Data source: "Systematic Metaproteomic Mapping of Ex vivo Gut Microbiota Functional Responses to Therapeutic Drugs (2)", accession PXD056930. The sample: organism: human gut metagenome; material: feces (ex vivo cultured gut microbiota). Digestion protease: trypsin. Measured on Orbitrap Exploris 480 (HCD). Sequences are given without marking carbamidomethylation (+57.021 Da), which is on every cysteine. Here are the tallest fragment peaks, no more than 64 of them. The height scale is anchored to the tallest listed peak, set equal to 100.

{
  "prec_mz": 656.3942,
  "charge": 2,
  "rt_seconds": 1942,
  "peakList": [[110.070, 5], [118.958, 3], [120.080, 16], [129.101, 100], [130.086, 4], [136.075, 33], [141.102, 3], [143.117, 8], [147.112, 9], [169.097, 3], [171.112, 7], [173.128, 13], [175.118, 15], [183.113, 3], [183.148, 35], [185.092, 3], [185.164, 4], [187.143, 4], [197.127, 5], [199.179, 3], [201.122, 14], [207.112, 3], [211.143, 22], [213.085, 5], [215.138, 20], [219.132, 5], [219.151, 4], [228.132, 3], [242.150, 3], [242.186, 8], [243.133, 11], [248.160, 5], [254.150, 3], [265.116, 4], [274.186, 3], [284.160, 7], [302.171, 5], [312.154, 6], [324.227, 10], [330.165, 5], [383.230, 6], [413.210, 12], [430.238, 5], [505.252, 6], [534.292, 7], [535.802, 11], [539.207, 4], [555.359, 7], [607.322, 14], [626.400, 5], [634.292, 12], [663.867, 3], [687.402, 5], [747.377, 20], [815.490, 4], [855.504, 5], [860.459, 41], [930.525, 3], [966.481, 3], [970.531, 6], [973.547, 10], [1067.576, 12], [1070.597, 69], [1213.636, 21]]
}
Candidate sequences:
  LKPILIECVAR: 98%
Precursor mass error: -0.4 ppm | Bonds covered: 7 of 10 | Measured neutral mass: 1310.774 Da | Order not fixed by the main ion series: L1-K2, C8-A10
Fragment assignments:
mz,ion
175.118,y1
242.186,b2
324.227,internal PIL
505.252,y4
535.802,y9²⁺
634.292,y5
747.377,y6
860.459,y7
973.547,y8
1070.597,y9
Apparently also in the isolation window: LESITVLPADDKGPVSVTK (3+, m/z 657.03): y1 147.112, b2 243.133, y2 248.160, b3 330.165, y7 687.402, y8 815.490, y9 930.525, y12 1213.636